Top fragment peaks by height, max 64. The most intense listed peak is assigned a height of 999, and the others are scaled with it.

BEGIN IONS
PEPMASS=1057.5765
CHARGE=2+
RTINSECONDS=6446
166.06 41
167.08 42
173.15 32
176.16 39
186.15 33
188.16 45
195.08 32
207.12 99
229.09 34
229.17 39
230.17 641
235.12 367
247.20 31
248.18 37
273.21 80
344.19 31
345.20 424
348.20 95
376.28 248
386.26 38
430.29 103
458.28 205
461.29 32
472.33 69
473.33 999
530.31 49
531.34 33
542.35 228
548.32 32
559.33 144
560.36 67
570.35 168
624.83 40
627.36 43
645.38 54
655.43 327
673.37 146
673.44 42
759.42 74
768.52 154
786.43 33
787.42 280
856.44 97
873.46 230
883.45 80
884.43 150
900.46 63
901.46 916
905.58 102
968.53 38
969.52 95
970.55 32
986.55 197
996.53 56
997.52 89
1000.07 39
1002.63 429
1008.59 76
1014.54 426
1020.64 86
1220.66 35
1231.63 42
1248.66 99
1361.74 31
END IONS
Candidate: [TMT6plex]-DLTNNNIPHLLS[Phospho]PK[TMT6plex] (secure)
Mods: a TMT 6/10/11-plex tag on the N-terminus, phosphorylation on S12 and a TMT 6/10/11-plex tag on K14 | Elemental formula: C85[13C]8H155N22[15N]2O29P | Theoretical neutral mass: 2113.1339 Da | Precursor error: +2.2 ppm | Protein match: Cyclin-dependent kinase-like 5 (Cdkl5, Q3UTQ8) | Protein positions: 396-409 | Observed mass: 2113.138 Da | Residues whose order the peaks leave open: P8-H9, L11-S12
Matched peaks:
* 473.33 = y2
* 901.46 = b6
* 230.17 = intact tag
* 1002.63 = y7-H3PO4
* 1014.54 = b7
* 345.20 = b1
* 235.12 = int. PH
* 655.43 = y4-H3PO4
* 787.42 = b5
* 376.28 = y1
* 873.46 = a6
* 542.35 = y3-H3PO4
* 458.28 = b2
* 986.55 = a7
* 768.52 = y5-H3PO4
* 884.43 = b6-NH3
* 673.37 = b4
* 559.33 = b3
* 430.29 = a2
* 905.58 = y6-H3PO4
* 207.12 = int. PH-CO
* 1248.66 = b9
* 348.20 = int. IPH
* 997.52 = b7-NH3
* 883.45 = b6-H2O
* 1008.59 = p-H3PO4 2+
* 759.42 = a5
* 996.53 = b7-H2O
* 645.38 = a4
* 1231.63 = b9-NH3
* 624.83 = b9 2+
* 1220.66 = a9
* 229.09 = int. NN
* 531.34 = a3
* 461.29 = int. IPHL
* 1361.74 = b10

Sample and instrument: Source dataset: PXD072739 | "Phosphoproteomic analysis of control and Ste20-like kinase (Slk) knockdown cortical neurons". The sample was sourced from Mus musculus. Sample conditions: material: cultured cortical neurons; time: 14-15 days in vitro; medium: Basal Medium Eagle with B-27, FBS, glucose, L-glutamine; extract: phosphopeptide enrichment; mixed conditions: control vector (channels 126-128C) and Slk knockdown shRNA (channels 129N-131). The proteins underwent trypsin digestion. Mass spectrometer Q Exactive, fragmentation HCD.